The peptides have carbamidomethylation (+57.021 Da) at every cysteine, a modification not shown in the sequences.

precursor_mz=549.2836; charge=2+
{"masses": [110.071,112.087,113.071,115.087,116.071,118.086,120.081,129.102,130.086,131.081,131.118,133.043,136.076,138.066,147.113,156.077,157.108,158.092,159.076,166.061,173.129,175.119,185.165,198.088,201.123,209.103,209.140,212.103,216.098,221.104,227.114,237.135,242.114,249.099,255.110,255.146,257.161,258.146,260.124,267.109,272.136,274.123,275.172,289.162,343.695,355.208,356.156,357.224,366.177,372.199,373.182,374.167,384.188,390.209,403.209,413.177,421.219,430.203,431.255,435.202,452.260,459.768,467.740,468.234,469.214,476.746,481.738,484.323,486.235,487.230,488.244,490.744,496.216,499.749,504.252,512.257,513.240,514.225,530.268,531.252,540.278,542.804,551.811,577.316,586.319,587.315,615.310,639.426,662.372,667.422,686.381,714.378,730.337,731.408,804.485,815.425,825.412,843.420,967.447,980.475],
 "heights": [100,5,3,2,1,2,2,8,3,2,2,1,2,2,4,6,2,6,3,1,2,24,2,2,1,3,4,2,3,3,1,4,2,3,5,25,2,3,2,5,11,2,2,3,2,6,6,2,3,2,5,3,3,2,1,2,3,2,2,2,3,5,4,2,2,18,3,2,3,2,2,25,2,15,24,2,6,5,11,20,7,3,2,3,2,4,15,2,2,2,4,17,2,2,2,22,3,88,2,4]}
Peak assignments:
y1 +V	118.086
y2 +H	255.146
y3 +E	384.188
b2 +LS	201.123
b3 +R	357.224
b5 +EE	615.310
b6 +V	714.378
b7 +E	843.420
b8 +H	980.475
b8++	490.744
y2-H2O	237.135
y3-H2O	366.177
y8-NH3	967.447
b7-H2O	825.412
b8-H2O++	481.738
a2	173.129
a5	587.315
a6	686.381
a7	815.425
parent-H2O++	540.278
internal-EH-H2O	249.099
internal-EH	267.109
internal-SRE	373.182
Imm-H	110.071
Imm-R-NH3	112.087
Hits: {"LSREEVEHV": 0.65, "ISREEVEHV": 0.35}
The I/L forms fit the peaks equally well.
Observed mass: 1096.553 Da

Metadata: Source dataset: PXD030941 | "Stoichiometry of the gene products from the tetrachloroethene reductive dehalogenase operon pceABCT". The origin of the sample is Dehalobacter restrictus. The digesting enzyme was trypsin. The instrument was Orbitrap Exploris 480, and the fragmentation method was HCD.